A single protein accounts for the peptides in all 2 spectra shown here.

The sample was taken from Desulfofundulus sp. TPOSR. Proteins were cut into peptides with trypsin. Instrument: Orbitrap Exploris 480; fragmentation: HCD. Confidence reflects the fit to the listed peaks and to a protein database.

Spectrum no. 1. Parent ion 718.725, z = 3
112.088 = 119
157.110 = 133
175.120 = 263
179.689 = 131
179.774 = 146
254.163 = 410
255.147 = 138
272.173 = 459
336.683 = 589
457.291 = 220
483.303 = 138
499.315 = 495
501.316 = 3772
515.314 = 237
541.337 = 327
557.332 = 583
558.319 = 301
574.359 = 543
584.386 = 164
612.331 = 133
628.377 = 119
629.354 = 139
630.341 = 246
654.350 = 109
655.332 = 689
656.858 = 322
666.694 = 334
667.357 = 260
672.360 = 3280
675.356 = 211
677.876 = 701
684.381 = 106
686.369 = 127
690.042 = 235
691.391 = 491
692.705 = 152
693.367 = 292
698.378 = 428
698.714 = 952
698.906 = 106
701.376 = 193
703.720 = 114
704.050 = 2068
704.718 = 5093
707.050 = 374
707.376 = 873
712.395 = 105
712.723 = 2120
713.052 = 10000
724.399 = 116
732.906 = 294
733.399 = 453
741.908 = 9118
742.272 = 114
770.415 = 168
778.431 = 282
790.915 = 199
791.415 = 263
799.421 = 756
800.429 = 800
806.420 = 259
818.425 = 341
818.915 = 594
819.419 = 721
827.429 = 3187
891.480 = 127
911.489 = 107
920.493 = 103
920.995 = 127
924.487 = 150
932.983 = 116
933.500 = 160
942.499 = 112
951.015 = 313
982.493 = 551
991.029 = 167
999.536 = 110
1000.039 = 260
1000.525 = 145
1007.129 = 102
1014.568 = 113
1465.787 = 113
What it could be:
  PRFRDPQLTSRPSDKTPR | 0.99
Ion assignments:
imm. R-17 112.088
y1-18 157.110
y1 175.120
b2 254.163
y2-17 255.147
y2 272.173
b5(2+) 336.683
y4-18 483.303
y4 501.316
b4 557.332
y11(2+) 629.354
b5-18 654.350
b5-17 655.332
b5 672.360
b11(2+) 677.876
y12-18(2+) 684.381
y17(3+) 686.369
parent-18(3+) 712.723
parent-17(3+) 713.052
y13-18(2+) 732.906
y13-17(2+) 733.399
y13(2+) 741.908
y14-17(2+) 790.915
y14-17(2+) 13C 791.415
y14(2+) 799.421
y7 800.429
b14-18(2+) 818.425
b14-17(2+) 818.915
b14-17(2+) 13C 819.419
b14(2+) 827.429
b15(2+) 891.480
y16-17(2+) 942.499
y16(2+) 951.015
y13-17 1465.787

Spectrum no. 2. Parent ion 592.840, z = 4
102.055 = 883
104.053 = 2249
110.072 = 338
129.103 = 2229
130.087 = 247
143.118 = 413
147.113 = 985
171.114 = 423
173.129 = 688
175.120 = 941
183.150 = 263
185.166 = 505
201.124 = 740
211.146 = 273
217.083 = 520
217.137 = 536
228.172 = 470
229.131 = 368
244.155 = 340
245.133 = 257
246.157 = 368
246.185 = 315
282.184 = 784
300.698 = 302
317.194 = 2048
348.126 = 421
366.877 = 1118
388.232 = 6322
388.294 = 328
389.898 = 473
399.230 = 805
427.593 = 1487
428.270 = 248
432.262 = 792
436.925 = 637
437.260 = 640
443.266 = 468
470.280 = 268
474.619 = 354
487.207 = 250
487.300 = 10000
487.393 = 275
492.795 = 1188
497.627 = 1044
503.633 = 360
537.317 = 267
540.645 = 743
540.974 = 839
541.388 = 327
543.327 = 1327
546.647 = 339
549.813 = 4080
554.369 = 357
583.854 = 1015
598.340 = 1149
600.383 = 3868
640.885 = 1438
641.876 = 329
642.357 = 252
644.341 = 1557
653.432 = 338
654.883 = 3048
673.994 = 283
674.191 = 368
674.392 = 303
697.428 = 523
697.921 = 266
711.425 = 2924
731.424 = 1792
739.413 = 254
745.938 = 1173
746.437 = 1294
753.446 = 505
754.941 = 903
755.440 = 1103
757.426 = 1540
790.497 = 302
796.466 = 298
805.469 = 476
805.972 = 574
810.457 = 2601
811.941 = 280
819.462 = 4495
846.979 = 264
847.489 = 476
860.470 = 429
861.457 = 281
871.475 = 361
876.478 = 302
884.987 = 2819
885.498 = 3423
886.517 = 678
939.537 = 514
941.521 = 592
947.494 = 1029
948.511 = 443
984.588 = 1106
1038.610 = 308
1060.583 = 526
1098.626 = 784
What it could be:
  KVNIVVHGHNPLLSEMIVAAAR | 0.99
Ion assignments:
imm. E 102.055
imm. M 104.053
imm. H 110.072
VA-28 internal 143.118
VA internal 171.114
LS-28 internal 173.129
y1 175.120
LS internal 201.124
b2-17 211.146
SE internal 217.083
MI-28 internal 217.137
b2 228.172
y2-17 229.131
y5(2+) 244.155
MI internal 245.133
y2 246.157
y6(2+) 300.698
y3 317.194
SEM internal 348.126
b10(3+) 366.877
y4 388.232
b11(3+) 399.230
b12(3+) 436.925
b12(3+) 13C 437.260
b13(3+) 474.619
y5 487.300
b9(2+) 492.795
b14(3+) 503.633
b15(3+) 546.647
b10(2+) 549.813
b5 554.369
b11(2+) 598.340
y6 600.383
b6 653.432
b12(2+) 654.883
b13(2+) 711.425
y7 731.424
b14-18(2+) 745.938
b14-18(2+) 13C 746.437
b14(2+) 754.941
b14(2+) 13C 755.440
b7 790.497
b15-18(2+) 810.457
b15(2+) 819.462
y8 860.470
b16-17(2+) 876.478
b16(2+) 884.987
b17(2+) 941.521
y9 947.494
y10 1060.583
b10 1098.626

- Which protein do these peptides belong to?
  Carbon monoxide dehydrogenase (SAMN02745219_00981, A0A1M6DNC7, Desulfofundulus thermosubterraneus).

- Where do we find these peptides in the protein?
  PRFRDPQLTSRPSDKTPR (2-19), KVNIVVHGHNPLLSEMIVAAAR (276-297).

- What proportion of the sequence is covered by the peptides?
  That is 40 of 673 residues, so 6%.